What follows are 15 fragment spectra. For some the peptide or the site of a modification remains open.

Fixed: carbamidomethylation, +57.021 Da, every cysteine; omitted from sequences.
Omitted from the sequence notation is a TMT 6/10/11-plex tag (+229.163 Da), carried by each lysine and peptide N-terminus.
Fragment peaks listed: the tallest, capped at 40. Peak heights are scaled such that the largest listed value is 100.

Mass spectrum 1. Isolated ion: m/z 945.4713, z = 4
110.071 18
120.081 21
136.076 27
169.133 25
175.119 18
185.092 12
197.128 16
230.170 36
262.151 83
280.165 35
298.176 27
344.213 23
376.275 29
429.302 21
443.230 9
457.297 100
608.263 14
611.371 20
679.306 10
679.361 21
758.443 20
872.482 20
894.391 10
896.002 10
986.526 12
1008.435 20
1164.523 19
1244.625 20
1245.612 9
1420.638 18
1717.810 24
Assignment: NIPGFNNSGNISSAPVTYPSIGAQGVNNTASGSNSR (prob. 90%)
Annotated peaks:
F immonium: 120.081
Y immonium: 136.076
internal-PV-CO: 169.133
y1: 175.119
internal-PS: 185.092
internal-PV: 197.128
tag ion: 230.170
y2: 262.151
internal-PVT-H2O: 280.165
internal-PVT: 298.176
b1: 344.213
a2: 429.302
b2: 457.297
b4: 611.371
b5: 758.443
b6: 872.482
b7: 986.526
b10: 1244.625

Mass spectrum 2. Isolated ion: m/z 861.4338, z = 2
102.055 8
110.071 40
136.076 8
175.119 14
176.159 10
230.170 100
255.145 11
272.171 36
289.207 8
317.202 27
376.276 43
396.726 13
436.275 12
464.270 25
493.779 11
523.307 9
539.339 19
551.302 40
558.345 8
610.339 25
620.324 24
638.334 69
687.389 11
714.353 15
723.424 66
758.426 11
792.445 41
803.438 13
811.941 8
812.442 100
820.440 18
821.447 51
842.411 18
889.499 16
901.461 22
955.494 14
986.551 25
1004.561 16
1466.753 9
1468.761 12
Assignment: SFSSPPS(ph)PSYK (prob. 99%)
Annotated peaks:
Y immonium: 136.076
tag ion: 230.170
a1: 289.207
b1: 317.202
y1: 376.276
y5-H3PO4++: 396.726
a2: 436.275
b2: 464.270
y7-H3PO4++: 493.779
a3: 523.307
y2: 539.339
b3: 551.302
a4: 610.339
b4-H2O: 620.324
b4: 638.334
y4: 723.424
y5-H3PO4: 792.445
parent-H3PO4++: 812.442
y6-H3PO4: 889.499
b7-H3PO4: 901.461
y7-H3PO4: 986.551

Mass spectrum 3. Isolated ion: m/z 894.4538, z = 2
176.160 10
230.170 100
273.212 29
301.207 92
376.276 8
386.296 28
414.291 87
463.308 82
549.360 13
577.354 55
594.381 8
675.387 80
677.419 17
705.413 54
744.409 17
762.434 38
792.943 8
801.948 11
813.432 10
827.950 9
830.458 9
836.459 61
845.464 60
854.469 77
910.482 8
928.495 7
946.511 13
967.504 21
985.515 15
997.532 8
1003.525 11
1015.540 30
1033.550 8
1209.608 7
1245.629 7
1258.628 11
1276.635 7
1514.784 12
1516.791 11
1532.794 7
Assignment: AIYQGPSS(ph)PDKS (prob. 98%)
Annotated peaks:
tag ion: 230.170
a1: 273.212
b1: 301.207
a2: 386.296
b2: 414.291
y2: 463.308
a3: 549.360
b3: 577.354
y4: 675.387
a4: 677.419
b4: 705.413
b5: 762.434
b11-H3PO4++: 792.943
parent-H3PO4++: 845.464
b7: 946.511
y8-H3PO4: 985.515
b8-H3PO4: 1015.540
y10-H3PO4: 1276.635

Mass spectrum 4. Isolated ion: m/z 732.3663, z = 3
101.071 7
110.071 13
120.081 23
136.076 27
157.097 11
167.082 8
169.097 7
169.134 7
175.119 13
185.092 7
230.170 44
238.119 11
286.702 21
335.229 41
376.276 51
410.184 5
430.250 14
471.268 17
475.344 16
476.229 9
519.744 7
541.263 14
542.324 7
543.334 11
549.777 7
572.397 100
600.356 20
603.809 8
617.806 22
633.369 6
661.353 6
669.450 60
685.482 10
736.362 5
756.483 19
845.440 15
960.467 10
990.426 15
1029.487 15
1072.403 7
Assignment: AELGMNDS(ph)PSQSPPVK (prob. 90%); or AELGMNDSPS(ph)QSPPVK (prob. 5%)
Annotated peaks, assuming the first:
Q immonium: 101.071
internal-PS-CO: 157.097
internal-PS-H2O: 167.082
internal-PS: 185.092
tag ion: 230.170
y3++: 286.702
y4++: 335.229
y1: 376.276
b2: 430.250
y2: 475.344
b3: 543.334
y3: 572.397
b4: 600.356
y4: 669.450
y5: 756.483
b6: 845.440
b7: 960.467
b8-H3PO4: 1029.487

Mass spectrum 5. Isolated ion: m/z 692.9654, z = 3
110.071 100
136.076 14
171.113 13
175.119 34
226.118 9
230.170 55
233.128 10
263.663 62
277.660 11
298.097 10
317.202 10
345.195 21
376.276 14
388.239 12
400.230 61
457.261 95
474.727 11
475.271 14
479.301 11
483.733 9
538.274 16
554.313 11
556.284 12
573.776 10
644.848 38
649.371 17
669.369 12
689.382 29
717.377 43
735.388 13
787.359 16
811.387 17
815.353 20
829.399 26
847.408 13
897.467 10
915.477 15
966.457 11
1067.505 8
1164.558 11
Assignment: SAS(ph)PYPTHCLSS(ph)PQR (prob. 85%); or SAS(ph)PYPTHCLS(ph)SPQR (prob. 10%)
Annotated peaks, assuming the first:
H immonium: 110.071
Y immonium: 136.076
y1: 175.119
internal-PQ: 226.118
tag ion: 230.170
internal-HC: 298.097
b1: 317.202
b2: 388.239
y3: 400.230
b3-H3PO4: 457.261
y8-H3PO4++: 483.733
b4-H3PO4: 554.313
y5-H3PO4: 556.284
y6-H3PO4: 669.369
b5-H3PO4: 717.377
a5: 787.359
b5: 815.353
y7-H3PO4: 829.399
b7-H3PO4: 915.477
y8-H3PO4: 966.457
y9-H3PO4: 1067.505
y10-H3PO4: 1164.558

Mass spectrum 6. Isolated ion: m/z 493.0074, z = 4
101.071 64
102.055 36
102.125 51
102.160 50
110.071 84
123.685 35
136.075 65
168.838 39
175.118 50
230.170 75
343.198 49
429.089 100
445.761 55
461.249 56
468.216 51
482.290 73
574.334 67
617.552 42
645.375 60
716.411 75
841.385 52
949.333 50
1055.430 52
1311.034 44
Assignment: KSM(ox)S(ph)HQAAIASQR (prob. 70%); or KS(ph)M(ox)SHQAAIASQR (prob. 30%)
Annotated peaks, assuming the first:
Q immonium: 101.071
H immonium: 110.071
y1: 175.118
tag ion: 230.170
internal-AIAS: 343.198
b4-H3PO4++: 445.761
y4: 461.249
y5: 574.334
y6: 645.375
y7: 716.411

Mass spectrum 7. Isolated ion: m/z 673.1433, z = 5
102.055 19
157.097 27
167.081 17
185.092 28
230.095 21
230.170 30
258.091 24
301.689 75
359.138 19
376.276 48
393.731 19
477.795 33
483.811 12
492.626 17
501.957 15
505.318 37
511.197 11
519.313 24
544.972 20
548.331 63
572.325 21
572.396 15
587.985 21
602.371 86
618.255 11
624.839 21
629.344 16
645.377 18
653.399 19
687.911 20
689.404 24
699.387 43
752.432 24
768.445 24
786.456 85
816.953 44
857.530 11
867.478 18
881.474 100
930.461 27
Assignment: HIKEEPLS(ph)EEEPCTSTAVPSPEK (prob. 99%)
Annotated peaks:
E immonium: 102.055
internal-PS-CO: 157.097
internal-PS-H2O: 167.081
internal-PS: 185.092
internal-PC-CO: 230.095
tag ion: 230.170
internal-PC: 258.091
y3++: 301.689
internal-PCT: 359.138
y1: 376.276
y5++: 393.731
b4++: 483.811
y2: 505.318
b5++: 548.331
y3: 602.371
internal-PCTSTA: 618.255
b7++: 653.399
b8-H3PO4++: 687.911
y4: 689.404
b9-H3PO4++: 752.432
y5-H2O: 768.445
y5: 786.456
b10-H3PO4++: 816.953
b11-H3PO4++: 881.474
b11++: 930.461

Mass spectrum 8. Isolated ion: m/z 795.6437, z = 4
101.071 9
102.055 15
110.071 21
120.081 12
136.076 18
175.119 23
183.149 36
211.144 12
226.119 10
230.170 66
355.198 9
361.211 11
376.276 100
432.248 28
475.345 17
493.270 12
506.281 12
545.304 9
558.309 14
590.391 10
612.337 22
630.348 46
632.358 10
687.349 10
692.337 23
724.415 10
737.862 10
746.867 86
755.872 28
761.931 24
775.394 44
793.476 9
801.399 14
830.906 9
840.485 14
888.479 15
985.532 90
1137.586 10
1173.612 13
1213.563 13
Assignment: MAPTPIPTRS(ph)PSDSSTASTPITEQIER (prob. 75%); or MAPTPIPT(ph)RSPSDSSTASTPITEQIER (prob. 10%); or anything else (prob. 15%)
Annotated peaks, assuming the first:
Q immonium: 101.071
E immonium: 102.055
y1: 175.119
tag ion: 230.170
b1: 361.211
b2: 432.248
y8++: 493.270
y4: 545.304
b4-H2O: 612.337
b4: 630.348
b10-H3PO4++: 632.358
y6: 775.394
b13++: 830.906
b6: 840.485
y7: 888.479
y8: 985.532
y10: 1173.612

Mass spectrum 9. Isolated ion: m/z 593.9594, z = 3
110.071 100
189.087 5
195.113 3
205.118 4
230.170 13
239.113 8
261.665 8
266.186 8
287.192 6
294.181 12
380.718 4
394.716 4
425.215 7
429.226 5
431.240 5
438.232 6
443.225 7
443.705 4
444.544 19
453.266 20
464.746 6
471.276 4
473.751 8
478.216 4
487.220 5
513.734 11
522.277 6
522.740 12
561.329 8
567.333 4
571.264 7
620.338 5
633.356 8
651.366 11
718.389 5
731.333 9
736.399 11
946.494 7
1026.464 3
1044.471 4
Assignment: GPS(ph)PTHSAPPVHTSV (prob. 75%); or GPSPT(ph)HSAPPVHTSV (prob. 20%)
Annotated peaks, assuming the first:
H immonium: 110.071
internal-TS: 189.087
internal-PP: 195.113
y2: 205.118
tag ion: 230.170
internal-TH: 239.113
b1: 287.192
internal-PPV: 294.181
b6-H3PO4++: 394.716
y4-H2O: 425.215
internal-PPVH: 431.240
b7-H3PO4++: 438.232
y4: 443.225
b6++: 443.705
b3-H3PO4: 453.266
b8-H3PO4++: 473.751
b7-H2O++: 478.216
b7++: 487.220
b8-H2O++: 513.734
b9-H3PO4++: 522.277
b8++: 522.740
b9++: 571.264
b11-H3PO4++: 620.338
b5-H3PO4: 651.366
y7-H2O: 718.389
b5-H2O: 731.333
y7: 736.399
b8-H3PO4: 946.494
b8-H2O: 1026.464
b8: 1044.471

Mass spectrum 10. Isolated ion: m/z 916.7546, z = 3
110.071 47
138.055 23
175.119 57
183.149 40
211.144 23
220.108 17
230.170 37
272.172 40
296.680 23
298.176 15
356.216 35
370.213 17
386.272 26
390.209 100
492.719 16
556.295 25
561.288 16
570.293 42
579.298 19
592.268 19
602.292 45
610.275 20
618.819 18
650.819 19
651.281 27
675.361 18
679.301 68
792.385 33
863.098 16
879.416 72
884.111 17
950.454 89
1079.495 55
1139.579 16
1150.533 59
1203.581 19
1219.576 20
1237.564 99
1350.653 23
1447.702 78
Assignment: RHS(ph)FM(ox)STEPLSAEASLSSDSQR (prob. 99%)
Annotated peaks:
H immonium: 110.071
y1: 175.119
internal-PL-CO: 183.149
internal-PL: 211.144
tag ion: 230.170
b3-H3PO4++: 296.680
internal-PLS: 298.176
b4-H3PO4++: 370.213
b1: 386.272
y3: 390.209
b5++: 492.719
y5: 592.268
b8-H3PO4++: 602.292
y12-H2O++: 610.275
b9-H3PO4++: 650.819
b8++: 651.281
y6: 679.301
y7: 792.385
y8: 879.416
y9: 950.454
y10: 1079.495
y11: 1150.533
b8-H3PO4: 1203.581
y12: 1237.564
y13: 1350.653
y14: 1447.702

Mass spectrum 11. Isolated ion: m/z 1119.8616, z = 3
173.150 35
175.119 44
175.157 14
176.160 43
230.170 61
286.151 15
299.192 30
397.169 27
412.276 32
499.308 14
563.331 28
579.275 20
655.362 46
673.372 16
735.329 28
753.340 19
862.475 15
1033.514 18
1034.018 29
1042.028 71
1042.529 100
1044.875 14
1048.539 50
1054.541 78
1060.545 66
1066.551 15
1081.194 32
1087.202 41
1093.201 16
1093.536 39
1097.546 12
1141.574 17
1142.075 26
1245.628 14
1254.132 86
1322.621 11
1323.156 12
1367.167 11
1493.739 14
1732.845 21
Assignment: S(ph)LSSS(ph)PQAQPPRPAELSDEEVAELFQR (prob. 75%); or S(ph)LSS(ph)SPQAQPPRPAELSDEEVAELFQR (prob. 10%); or anything else (prob. 15%)
Annotated peaks, assuming the first:
y1: 175.119
tag ion: 230.170
y2-NH3: 286.151
b1: 397.169
b2-H3PO4: 412.276
b3-H3PO4: 499.308
y4: 563.331
b3-H2O: 579.275
b5-H3PO4: 753.340
y7: 862.475
y18-NH3++: 1033.514
y18-NH3++ isotope: 1034.018
y18++: 1042.028
y18++ isotope: 1042.529
parent-H3PO4+++: 1087.202
y19-NH3++: 1097.546
y20++: 1141.574
y20++ isotope: 1142.075
y22-NH3++: 1245.628
y22++: 1254.132
y11: 1322.621
y15: 1732.845

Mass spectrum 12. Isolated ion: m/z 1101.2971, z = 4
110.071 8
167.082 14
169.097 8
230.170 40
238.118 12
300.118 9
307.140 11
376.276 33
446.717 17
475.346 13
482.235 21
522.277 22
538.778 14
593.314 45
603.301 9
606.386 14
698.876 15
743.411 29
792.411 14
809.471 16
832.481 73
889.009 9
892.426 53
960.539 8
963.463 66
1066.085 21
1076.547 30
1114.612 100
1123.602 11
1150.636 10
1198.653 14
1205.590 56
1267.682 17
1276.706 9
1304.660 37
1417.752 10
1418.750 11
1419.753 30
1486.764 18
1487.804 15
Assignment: YEAPSDAIEVIS(ph)PASS(ph)PAPPQEKPQAYQPEMVK (prob. 75%); or YEAPSDAIEVIS(ph)PAS(ph)SPAPPQEKPQAYQPEMVK (prob. 15%); or YEAPSDAIEVISPAS(ph)S(ph)PAPPQEKPQAYQPEMVK (prob. 5%)
Annotated peaks, assuming the first:
internal-AP: 169.097
tag ion: 230.170
internal-PSD: 300.118
y1: 376.276
y2: 475.346
b2: 522.277
b3: 593.314
y3: 606.386
y15+++: 743.411
internal-PPQEK: 809.471
y5: 832.481
y11++: 889.009
b6: 892.426
y6: 960.539
b7: 963.463
y14++: 1066.085
b8: 1076.547
y15++: 1114.612
y7: 1123.602
y17++: 1198.653
b9: 1205.590
b10: 1304.660
b11: 1417.752
b11 isotope: 1418.750
y10: 1419.753
b12-H3PO4: 1486.764

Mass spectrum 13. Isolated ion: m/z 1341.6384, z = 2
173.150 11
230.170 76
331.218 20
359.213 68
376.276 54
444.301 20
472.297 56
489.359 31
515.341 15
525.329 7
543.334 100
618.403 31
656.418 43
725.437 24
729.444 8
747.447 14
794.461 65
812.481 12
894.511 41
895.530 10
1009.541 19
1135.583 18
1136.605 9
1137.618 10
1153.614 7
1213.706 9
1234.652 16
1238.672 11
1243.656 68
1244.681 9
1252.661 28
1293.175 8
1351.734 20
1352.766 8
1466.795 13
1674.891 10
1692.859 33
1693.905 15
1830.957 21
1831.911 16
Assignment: ELALS(ph)S(ph)PEDLTQDFEELK (prob. 98%)
Annotated peaks:
tag ion: 230.170
a1: 331.218
b1: 359.213
y1: 376.276
a2: 444.301
b2: 472.297
y2: 489.359
a3: 515.341
b3-H2O: 525.329
b3: 543.334
y3: 618.403
b4: 656.418
b5-H3PO4: 725.437
y4: 747.447
y5: 894.511
y6: 1009.541
y9: 1351.734
y12: 1692.859

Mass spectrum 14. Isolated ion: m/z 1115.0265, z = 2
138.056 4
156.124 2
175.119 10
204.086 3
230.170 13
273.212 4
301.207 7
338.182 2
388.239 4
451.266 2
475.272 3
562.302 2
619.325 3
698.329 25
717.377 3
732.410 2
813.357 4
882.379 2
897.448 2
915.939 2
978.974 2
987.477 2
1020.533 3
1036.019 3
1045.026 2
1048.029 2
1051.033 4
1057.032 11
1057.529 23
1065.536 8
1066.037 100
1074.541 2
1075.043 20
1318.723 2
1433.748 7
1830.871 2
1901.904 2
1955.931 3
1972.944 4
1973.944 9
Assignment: ASSSGLCKS(ph)DSCLYR (prob. 99%)
Annotated peaks:
y1: 175.119
tag ion: 230.170
a1: 273.212
b1: 301.207
y2: 338.182
b2: 388.239
y3: 451.266
b3: 475.272
b4: 562.302
b5: 619.325
y5: 698.329
b10-H3PO4++: 717.377
b6: 732.410
y6: 813.357
y7-H3PO4: 882.379
b13-H3PO4++: 897.448
y14-H3PO4++: 915.939
b14-H3PO4++: 978.974
parent-H3PO4++: 1066.037
b9-H3PO4: 1318.723
b10-H3PO4: 1433.748
y14-H3PO4: 1830.871

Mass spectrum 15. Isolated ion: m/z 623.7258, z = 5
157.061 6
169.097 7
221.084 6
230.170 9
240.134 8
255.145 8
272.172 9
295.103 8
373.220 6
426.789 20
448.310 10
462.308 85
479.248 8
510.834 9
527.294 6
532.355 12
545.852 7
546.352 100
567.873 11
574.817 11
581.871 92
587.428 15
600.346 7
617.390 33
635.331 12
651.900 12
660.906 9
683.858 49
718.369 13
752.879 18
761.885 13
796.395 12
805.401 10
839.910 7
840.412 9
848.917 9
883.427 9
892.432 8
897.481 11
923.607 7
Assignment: KPPAAPAAASSSSS(ph)PSERPAEQVTPR (prob. 98%)
Annotated peaks:
internal-PA: 169.097
tag ion: 230.170
internal-PAA: 240.134
y2-NH3: 255.145
y2: 272.172
y3: 373.220
b4++: 426.789
b5++: 462.308
b6++: 510.834
y9++: 527.294
b7++: 546.352
b8++: 581.871
b1: 587.428
y5: 600.346
b9++: 617.390
y11++: 635.331
b10-H2O++: 651.900
b10++: 660.906
y12++: 683.858
y13-H3PO4++: 718.369
y14-H3PO4++: 761.885
y15-H3PO4++: 805.401
y16-H3PO4++: 848.917
y17-H3PO4++: 892.432
y8: 897.481
b5: 923.607

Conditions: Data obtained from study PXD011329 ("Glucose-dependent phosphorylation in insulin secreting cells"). Organism of origin: Rattus norvegicus. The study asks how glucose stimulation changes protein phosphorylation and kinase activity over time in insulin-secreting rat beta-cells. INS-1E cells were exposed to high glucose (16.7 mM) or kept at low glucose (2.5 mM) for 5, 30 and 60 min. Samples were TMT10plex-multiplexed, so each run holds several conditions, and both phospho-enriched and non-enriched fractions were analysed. The protein sample was treated with trypsin for digestion. MS instrument: LTQ Orbitrap Elite.